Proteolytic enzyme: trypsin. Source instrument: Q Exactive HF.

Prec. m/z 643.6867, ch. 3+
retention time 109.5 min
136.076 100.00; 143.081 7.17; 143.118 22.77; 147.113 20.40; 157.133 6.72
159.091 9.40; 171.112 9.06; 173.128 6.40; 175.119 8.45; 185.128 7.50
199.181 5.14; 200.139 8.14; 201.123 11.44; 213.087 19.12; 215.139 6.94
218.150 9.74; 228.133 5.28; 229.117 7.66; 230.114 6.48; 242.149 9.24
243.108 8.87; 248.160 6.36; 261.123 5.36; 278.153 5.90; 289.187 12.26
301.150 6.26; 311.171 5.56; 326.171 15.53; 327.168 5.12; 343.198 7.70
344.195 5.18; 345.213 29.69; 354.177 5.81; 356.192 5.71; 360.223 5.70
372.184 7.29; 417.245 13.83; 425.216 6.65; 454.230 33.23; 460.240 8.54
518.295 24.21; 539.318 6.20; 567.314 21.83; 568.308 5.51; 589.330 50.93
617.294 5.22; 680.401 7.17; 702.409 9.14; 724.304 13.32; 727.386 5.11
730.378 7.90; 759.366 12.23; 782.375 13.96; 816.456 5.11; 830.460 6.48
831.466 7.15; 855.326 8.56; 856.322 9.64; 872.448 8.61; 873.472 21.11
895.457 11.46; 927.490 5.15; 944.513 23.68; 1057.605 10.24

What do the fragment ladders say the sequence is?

The precursor sits at m/z 643.6867 with charge 3+, so the neutral mass is 1928.038 Da.

y series, read from the C-terminus, starting from water plus a proton (19.018):
y1 147.113: +128.095 = K
y2 218.150: +71.037 = A
y3 289.187: +71.037 = A
y4 360.223: +71.036 = A
y5 417.245: +57.022 = G
y6 518.295: +101.050 = T
y7 589.330: +71.035 = A
y8 702.409: +113.079 = L/I
y9 816.456: +114.047 = N
y10 873.472: +57.016 = G
y11 944.513: +71.041 = A
y12 1057.605: +113.092 = L/I
Step from the final y ion to the whole peptide (MH+): 871.44 = a gap of unknown composition

b ions: N-terminus first, starting mass one proton (1.007):
b2 143.081: +142.074 = tentatively A + A
b? 759.366: +616.285 = a gap of unknown composition
b? 872.448: +113.082 = L/I

So far the sequence reads [142.074][616.285]LLAGNLATGAAAK, with masses in place of the unread parts. I and L are not distinguished.

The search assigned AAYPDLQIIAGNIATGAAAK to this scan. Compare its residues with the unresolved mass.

142.074 Da is AA, whose residues add up to 142.074.
616.285 Da is YPDLQ, whose residues add up to 616.286.
Peptide mass: 1928.037 Da (calculated).

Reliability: near certain
Marked peaks: imm(Y) 136.076 | b2 143.081 | y1 147.113 | int IA-CO 157.133 | int IA 185.128 | y2-H2O 200.139 | y2-NH3 201.123 | int PD 213.087 | y2 218.150 | int NI 228.133 | int DL 229.117 | int ATG 230.114 | int LQ 242.149 | int AGN 243.108 | int YP 261.123 | a3 278.153 | y3 289.187 | int ATGA 301.150 | int PDL 326.171 | y4-NH3 343.198 | int IAGN 356.192 | y4 360.223 | y5 417.245 | int PDLQ 454.230 | y6 518.295 | int PDLQI 567.314 | y7 589.330 | int PDLQII 680.401 | y8 702.409 | b7 759.366 | y9 816.456 | b8 872.448 | y10 873.472 | y11-NH3 927.490 | y11 944.513 | y12 1057.605